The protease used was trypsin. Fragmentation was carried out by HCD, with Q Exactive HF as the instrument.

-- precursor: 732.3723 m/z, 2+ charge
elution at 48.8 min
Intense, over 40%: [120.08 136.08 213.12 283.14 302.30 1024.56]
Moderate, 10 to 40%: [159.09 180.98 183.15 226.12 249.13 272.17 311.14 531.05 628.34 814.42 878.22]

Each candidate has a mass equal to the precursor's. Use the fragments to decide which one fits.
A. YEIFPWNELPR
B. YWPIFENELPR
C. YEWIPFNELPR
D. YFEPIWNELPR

Candidate D.

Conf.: very strong, 99%
Labelled peaks: 283.14 (a2), 1024.56 (y8), 136.08 (Y immonium), 120.08 (F immonium), 311.14 (b2), 814.42 (y6), 628.34 (y5), 272.17 (y2), 159.09 (W immonium)